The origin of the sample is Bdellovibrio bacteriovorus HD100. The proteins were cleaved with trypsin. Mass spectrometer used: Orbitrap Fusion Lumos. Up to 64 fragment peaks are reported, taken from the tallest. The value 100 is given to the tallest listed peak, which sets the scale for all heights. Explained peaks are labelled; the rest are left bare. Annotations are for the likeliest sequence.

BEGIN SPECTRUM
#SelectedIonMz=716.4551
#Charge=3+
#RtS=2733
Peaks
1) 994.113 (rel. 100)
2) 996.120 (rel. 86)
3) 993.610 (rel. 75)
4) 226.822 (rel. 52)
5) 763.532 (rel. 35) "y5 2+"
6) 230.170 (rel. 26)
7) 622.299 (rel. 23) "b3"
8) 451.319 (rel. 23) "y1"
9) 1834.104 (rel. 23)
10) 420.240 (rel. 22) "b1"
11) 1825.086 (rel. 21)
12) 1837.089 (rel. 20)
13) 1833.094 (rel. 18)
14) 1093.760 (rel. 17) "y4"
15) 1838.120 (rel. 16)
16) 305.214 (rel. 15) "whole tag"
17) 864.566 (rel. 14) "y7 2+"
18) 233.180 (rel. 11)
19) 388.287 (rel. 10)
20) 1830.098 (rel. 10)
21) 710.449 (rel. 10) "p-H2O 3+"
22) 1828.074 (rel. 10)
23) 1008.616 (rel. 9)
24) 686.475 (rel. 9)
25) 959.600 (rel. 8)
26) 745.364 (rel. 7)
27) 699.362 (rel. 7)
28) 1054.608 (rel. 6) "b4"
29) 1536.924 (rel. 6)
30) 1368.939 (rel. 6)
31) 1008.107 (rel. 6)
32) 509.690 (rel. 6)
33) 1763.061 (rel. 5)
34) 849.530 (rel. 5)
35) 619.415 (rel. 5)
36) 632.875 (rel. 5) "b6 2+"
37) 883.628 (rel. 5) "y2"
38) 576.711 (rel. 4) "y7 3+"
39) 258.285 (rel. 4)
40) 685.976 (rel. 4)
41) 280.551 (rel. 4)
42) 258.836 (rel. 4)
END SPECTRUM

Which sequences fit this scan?
(+304.21)-DSDK(+304.21)PLK(+304.21)K(+304.21) (prob. 99%)